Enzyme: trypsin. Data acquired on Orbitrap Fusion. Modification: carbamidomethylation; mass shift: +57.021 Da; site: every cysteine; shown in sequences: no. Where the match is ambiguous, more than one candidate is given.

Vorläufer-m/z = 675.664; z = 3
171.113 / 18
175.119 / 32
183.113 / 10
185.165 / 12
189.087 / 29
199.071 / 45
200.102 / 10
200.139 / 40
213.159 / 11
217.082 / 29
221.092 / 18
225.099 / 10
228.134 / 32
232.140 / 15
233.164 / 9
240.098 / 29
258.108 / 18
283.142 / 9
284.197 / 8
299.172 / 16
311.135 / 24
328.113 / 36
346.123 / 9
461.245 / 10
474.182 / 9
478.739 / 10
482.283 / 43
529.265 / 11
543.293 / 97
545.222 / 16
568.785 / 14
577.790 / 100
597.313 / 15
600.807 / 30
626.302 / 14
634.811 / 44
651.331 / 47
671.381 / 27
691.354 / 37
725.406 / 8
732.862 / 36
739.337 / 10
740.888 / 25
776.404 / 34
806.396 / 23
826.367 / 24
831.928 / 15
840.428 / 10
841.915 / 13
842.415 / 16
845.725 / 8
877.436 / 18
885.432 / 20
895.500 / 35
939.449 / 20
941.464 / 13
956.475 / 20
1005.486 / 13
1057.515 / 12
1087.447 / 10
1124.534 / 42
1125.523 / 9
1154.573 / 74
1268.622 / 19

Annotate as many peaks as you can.
171.113 = int. AV, 175.119 = y1, 185.165 = int. VL-28, 189.087 = a2, 199.071 = b2-18, 200.102 = int. QA, 200.139 = int. LN-28, 213.159 = int. VL, 217.082 = b2, 228.134 = int. LN, 232.140 = y2, 240.098 = int. EQ-18, 258.108 = int. EQ, 284.197 = int. AVL, 299.172 = int. QAV, 328.113 = b3-18, 346.123 = b3, 474.182 = b4, 478.739 = y8^2, 482.283 = y4, 529.265 = y9^2, 545.222 = b5, 568.785 = y10-18^2, 577.790 = y10^2, 597.313 = y5, 626.302 = y11-17^2, 634.811 = y11^2, 691.354 = y12^2, 725.406 = y6, 740.888 = y13^2, 776.404 = y14^2, 831.928 = y15-17^2, 840.428 = y15^2, 885.432 = y7, 939.449 = y8-17, 956.475 = y8, 1057.515 = y9, 1154.573 = y10, 1268.622 = y11

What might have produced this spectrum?
DTEQAVLNPTACKDHLGR - 99%

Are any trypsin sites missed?
Number missed: 1, directly after K13.

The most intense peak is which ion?
That's y10^2 at m/z 577.790, in other words the last 10 residues (PTACKDHLGR), charge 2+.

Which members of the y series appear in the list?
y1, y2, y4, y5, y6, y7, y8, y9, y10, y11, y12, y13, y14 and y15.

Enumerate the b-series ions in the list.
b2, b3, b4 and b5.